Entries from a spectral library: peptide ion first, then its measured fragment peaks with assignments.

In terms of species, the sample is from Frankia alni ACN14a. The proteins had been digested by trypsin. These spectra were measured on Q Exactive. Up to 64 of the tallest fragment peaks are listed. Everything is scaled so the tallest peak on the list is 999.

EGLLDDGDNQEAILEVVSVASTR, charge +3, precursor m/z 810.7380
175.119 | 173 = y1
187.072 | 74 = b2
187.108 | 40 = internal-VS
199.180 | 62 = internal-LL-CO
201.124 | 61 = internal-LD-CO
215.139 | 79 = internal-LE-CO
227.175 | 76 = internal-LL
229.118 | 55 = internal-LD
243.134 | 303 = internal-LE
254.150 | 40
260.088 | 46
268.165 | 48
276.167 | 83 = y2
300.155 | 137 = b3
342.204 | 66 = internal-LLD
346.174 | 39 = y3-NH3
356.219 | 62 = internal-ILE
363.199 | 287 = y3
367.235 | 68
395.228 | 51 = b4-H2O
413.240 | 75 = b4
434.236 | 432 = y4
510.251 | 50 = b5-H2O
528.263 | 55 = b5
529.220 | 59
533.305 | 362 = y5
584.742 | 38
585.232 | 62
593.747 | 222
620.337 | 999 = y6
629.266 | 224
644.836 | 93
685.807 | 116
719.406 | 909 = y7
742.350 | 48
774.257 | 49
794.486 | 42
815.338 | 51 = b8
818.474 | 549 = y8
840.941 | 47
929.515 | 41
947.518 | 659 = y9
958.374 | 41
987.612 | 69
1035.554 | 56
1039.429 | 62 = b10-H2O
1040.423 | 68 = b10-NH3
1057.442 | 110 = b10
1060.601 | 460 = y10
1099.579 | 65
1149.118 | 42
1149.603 | 45
1168.481 | 60 = b11-H2O
1169.470 | 67 = b11-NH3
1173.685 | 105 = y11
1186.488 | 139 = b11
1222.498 | 51
1239.515 | 96 = b12-H2O
1240.506 | 126 = b12-NH3
1244.727 | 69 = y12
1257.526 | 459 = b12
1352.606 | 47 = b13-H2O
1353.590 | 74 = b13-NH3
1370.610 | 228 = b13
Match probability: 99%

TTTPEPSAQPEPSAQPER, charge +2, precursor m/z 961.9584
157.098 | 15
175.119 | 57 = y1
185.093 | 142 = b2-H2O
199.108 | 67 = internal-TP
216.602 | 17
216.623 | 14
227.103 | 163 = internal-PE
256.129 | 28 = internal-PSA
273.156 | 25
286.140 | 94 = b3-H2O
310.139 | 54 = internal-TPE-H2O
324.156 | 22 = internal-PEP
328.150 | 57 = internal-TPE
356.192 | 21
384.188 | 207 = y3-NH3
401.214 | 173 = y3
411.188 | 17 = internal-PEPS
482.226 | 18 = internal-PEPSA
494.225 | 27
499.251 | 19
512.242 | 21
529.273 | 28 = y4
530.245 | 27 = b5
600.312 | 20 = y5
610.283 | 121 = internal-PEPSAQ
697.339 | 428 = y13++
703.391 | 17
711.332 | 23
767.355 | 19 = b8-H2O
784.395 | 260 = y7
785.388 | 62
801.380 | 18 = y15-H2O++
801.881 | 19 = y15-NH3++
810.387 | 175 = y15++
851.901 | 61 = y16-H2O++
860.912 | 99 = y16++
877.403 | 18
895.420 | 17 = b9-H2O
913.430 | 84 = b9
942.150 | 16
942.461 | 16
1010.490 | 999
1121.521 | 79 = b11-H2O
1138.548 | 154 = y10
1209.584 | 72 = y11
1219.555 | 23 = b12-NH3
1296.612 | 45 = y12
1376.633 | 19 = b14-H2O
1393.673 | 564 = y13
1522.745 | 38
1619.753 | 138 = b16
Match probability: 99%

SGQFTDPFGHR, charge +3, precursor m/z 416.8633
88.040 | 42 = immonium D
101.072 | 480 = immonium Q
110.072 | 53 = immonium H
117.066 | 278 = a2
120.081 | 953 = immonium F
129.066 | 74
129.103 | 63
136.076 | 60
143.118 | 41
145.061 | 424 = b2
158.093 | 75 = y1-NH3
159.092 | 45
162.088 | 128
169.061 | 60
171.077 | 49
173.129 | 152
175.119 | 582 = y1
176.107 | 130
186.088 | 192 = internal-GQ
189.087 | 39 = internal-TD-CO
195.088 | 39 = internal-GH
199.181 | 172
201.123 | 61
215.324 | 39
217.082 | 93 = internal-TD
217.134 | 150
221.129 | 155 = internal-FT-CO
227.175 | 43
230.129 | 45
231.113 | 264 = internal-FT-H2O
245.128 | 71 = a3
249.122 | 65 = internal-FT
259.108 | 45
273.119 | 165 = b3
287.151 | 74
288.134 | 39
288.203 | 41
304.177 | 166
307.164 | 828 = y5++
312.175 | 69 = y2
344.976 | 40
345.978 | 78
346.140 | 82
346.976 | 85
360.155 | 44 = internal-DPF
364.676 | 93 = y6++
369.199 | 674 = y3
389.265 | 46
399.234 | 48
415.201 | 52 = y7++
460.287 | 86
474.199 | 83
475.186 | 41
489.237 | 37
516.268 | 454 = y4
543.325 | 123
544.252 | 51 = y9-NH3++
595.308 | 42
607.325 | 122
613.321 | 999 = y5
632.372 | 43
647.326 | 52
728.347 | 151 = y6
829.392 | 131 = y7
Match probability: 99%